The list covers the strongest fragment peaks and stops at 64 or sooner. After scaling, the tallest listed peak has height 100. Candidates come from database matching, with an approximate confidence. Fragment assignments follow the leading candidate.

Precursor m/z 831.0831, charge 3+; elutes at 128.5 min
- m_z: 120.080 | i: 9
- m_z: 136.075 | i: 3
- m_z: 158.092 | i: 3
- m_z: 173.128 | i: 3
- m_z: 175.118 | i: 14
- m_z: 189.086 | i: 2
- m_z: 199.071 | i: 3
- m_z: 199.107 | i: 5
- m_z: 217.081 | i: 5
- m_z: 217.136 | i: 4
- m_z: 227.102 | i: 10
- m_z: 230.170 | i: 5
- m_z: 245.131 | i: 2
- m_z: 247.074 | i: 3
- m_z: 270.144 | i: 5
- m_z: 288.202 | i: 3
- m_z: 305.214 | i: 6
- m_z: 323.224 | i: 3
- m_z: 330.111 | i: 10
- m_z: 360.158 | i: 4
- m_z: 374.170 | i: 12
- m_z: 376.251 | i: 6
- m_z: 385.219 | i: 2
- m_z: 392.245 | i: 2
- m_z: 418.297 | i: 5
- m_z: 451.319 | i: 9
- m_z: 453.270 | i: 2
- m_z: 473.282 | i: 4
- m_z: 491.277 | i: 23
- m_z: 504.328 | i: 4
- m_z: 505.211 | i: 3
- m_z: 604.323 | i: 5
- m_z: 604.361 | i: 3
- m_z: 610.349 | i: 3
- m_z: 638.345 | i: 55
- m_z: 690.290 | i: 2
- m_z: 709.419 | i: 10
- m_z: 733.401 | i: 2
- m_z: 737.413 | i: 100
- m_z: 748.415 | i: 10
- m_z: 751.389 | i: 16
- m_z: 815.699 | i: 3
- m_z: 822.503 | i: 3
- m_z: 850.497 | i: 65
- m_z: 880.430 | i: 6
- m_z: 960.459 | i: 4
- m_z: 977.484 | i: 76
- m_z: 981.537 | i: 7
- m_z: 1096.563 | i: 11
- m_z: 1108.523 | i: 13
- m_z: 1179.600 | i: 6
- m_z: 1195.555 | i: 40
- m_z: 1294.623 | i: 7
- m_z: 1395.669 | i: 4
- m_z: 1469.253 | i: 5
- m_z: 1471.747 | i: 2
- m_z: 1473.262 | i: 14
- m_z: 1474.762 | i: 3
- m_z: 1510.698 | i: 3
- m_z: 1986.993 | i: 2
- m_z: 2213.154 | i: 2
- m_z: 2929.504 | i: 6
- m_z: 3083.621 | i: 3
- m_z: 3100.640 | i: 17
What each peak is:
* 175.118 = y1
* 288.202 = y2
* 473.282 = y4
* 604.323 = y5
* 751.389 = y6
* 880.430 = y7
* 977.484 = y8
* 1108.523 = y9
* 1195.555 = y10
* 1294.623 = y11
* 1395.669 = y12
* 1510.698 = y13
* 376.251 = b1
* 491.277 = b2
* 638.345 = b3
* 737.413 = b4
* 850.497 = b5
* 981.537 = b6
* 1096.563 = b7
* 158.092 = y1-NH3
* 385.219 = y3-NH3
* 960.459 = y8-NH3
* 1179.600 = b8-H2O
* 610.349 = a3
* 709.419 = a4
* 822.503 = a5
* 189.086 = internal DT-CO
* 199.071 = internal DT-H2O
* 199.107 = internal PE-CO
* 217.081 = internal DT
* 217.136 = internal LM-CO
* 227.102 = internal PE
* 245.131 = internal LM
* 247.074 = internal MD
* 360.158 = internal LMD
* 374.170 = internal PEF
* 505.211 = internal MPEF
* 690.290 = internal PEFMAN
* 120.080 = immonium F
* 305.214 = intact tag
Top candidate: [+304.2071]-ADFVLMDTVSMPEFMANLR (confidence 0.99)
Modifications: a TMTpro tag on the N-terminus | Precursor error: -0.3 ppm | Backbone bonds with an ion: 17 of 18 | Species: Mus musculus | Measured neutral mass: 2490.227 Da | Stretches of unproven order: A16-N17

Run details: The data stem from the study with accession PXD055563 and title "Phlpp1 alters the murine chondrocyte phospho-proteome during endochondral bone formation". The sample originates from Mus musculus. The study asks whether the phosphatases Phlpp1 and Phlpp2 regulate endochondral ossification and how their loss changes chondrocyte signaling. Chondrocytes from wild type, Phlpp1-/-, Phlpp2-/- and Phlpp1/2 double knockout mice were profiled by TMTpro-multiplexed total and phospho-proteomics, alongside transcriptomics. The protease here was trypsin. Instrument = Orbitrap Fusion Lumos.